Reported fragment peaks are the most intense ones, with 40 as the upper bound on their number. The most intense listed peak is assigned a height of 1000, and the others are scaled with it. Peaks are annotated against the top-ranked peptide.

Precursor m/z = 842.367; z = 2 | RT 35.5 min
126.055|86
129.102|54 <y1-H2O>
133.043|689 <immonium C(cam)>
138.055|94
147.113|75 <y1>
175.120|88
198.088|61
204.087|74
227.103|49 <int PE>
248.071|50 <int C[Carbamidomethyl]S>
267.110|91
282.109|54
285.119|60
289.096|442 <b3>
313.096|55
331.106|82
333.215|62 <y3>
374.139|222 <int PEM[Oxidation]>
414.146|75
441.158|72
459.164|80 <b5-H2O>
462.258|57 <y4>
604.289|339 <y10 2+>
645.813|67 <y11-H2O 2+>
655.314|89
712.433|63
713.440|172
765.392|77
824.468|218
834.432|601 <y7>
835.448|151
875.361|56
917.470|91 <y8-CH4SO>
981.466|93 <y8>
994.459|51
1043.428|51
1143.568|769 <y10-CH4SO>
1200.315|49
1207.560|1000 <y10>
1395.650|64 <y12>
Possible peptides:
#1 GAC[Carbamidomethyl]STPEM[Oxidation]PQFESVK, 0.99
Mods: carbamidomethylation on C3 and oxidation on M8; Chemical formula: C70H110N18O26S2; Cleavages seen: 7 of 14; Protein's organism: Mus musculus; Measured neutral mass: 1682.719 Da; Order not fixed by the main ion series: G1-C3, S4-T5, P6-E7, P9-F11, S13-V14

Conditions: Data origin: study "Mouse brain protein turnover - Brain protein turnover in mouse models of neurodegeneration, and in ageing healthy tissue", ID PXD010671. The sample comes from Mus musculus. Digestion: trypsin. Instrument and fragmentation method: Q Exactive, HCD.